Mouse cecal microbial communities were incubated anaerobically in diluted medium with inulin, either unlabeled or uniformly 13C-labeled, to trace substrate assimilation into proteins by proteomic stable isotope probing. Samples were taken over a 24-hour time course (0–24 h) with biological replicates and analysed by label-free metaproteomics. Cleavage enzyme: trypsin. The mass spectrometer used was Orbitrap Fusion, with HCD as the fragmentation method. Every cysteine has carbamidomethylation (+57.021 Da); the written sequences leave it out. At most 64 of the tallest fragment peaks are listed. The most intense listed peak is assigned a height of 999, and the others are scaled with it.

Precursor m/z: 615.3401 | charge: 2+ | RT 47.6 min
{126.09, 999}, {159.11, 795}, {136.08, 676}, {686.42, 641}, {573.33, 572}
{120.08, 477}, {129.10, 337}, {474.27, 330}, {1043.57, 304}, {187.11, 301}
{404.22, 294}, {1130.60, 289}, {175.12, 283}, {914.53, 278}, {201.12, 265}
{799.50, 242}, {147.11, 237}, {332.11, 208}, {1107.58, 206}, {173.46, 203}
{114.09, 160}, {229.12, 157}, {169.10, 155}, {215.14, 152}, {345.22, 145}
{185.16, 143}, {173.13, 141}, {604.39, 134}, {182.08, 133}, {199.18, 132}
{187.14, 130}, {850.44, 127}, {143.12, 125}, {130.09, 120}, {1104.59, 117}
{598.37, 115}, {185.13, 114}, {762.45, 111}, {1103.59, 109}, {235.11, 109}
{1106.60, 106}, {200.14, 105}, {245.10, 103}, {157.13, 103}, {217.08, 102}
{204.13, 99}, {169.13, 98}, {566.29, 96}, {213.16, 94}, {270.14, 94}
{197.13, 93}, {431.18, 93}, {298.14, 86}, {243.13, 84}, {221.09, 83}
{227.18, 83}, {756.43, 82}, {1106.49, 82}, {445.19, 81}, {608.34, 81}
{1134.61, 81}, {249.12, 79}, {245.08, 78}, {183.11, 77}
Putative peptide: VSEDLLVEAVR
ID confidence: almost certain
Chemical formula: C53H92N14O19
Precursor error: -0.5 ppm
Intensity explained: 38%
Cleavages seen: 9 of 10
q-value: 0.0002
Neutral mass: 1228.666 Da
Fragment matches:
159.11 → a2
686.42 → y6
573.33 → y5
474.27 → y4
1043.57 → y9
187.11 → b2
1130.60 → y10
175.12 → y1
914.53 → y8
799.50 → y7
332.11 → internal SED
169.10 → b2-H2O
345.22 → y3
431.18 → b4
298.14 → b3-H2O
445.19 → internal SEDL